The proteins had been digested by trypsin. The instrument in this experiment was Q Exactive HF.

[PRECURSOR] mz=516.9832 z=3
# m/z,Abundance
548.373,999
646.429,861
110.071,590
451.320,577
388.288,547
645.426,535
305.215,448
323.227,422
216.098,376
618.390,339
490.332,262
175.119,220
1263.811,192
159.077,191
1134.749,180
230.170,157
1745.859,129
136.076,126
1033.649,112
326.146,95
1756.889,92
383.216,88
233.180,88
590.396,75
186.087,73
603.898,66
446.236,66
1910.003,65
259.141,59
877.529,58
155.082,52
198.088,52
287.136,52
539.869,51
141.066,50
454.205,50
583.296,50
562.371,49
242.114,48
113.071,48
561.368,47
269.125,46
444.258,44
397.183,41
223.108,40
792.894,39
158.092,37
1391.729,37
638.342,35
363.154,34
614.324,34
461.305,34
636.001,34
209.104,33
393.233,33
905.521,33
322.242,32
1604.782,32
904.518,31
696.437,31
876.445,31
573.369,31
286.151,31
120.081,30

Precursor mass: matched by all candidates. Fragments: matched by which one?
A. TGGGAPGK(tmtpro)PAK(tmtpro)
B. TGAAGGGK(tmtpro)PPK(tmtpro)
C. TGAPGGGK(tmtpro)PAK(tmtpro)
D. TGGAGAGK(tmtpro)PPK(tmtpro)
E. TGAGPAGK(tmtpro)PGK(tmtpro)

D, i.e. TGGAGAGK(tmtpro)PPK(tmtpro). Number of matched b and y ions: 3 for A, 6 for B, 2 for C, 8 for D and 3 for E.

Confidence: high, 99%
Annotation:
* 141.066 = b2-H2O
* 159.077 = b2
* 186.087 = internal-GGA
* 198.088 = b3-H2O
* 216.098 = b3
* 259.141 = a4
* 269.125 = b4-H2O
* 287.136 = b4
* 305.215 = intact tag
* 326.146 = b5-H2O
* 397.183 = b6-H2O
* 451.320 = y1
* 454.205 = b7-H2O
* 548.373 = y2
* 561.368 = internal-AGK(tmtpro)
* 618.390 = internal-GAGK(tmtpro)
* 645.426 = y3
* 904.518 = b8
* 905.521 = b8 13C
* 1134.749 = y5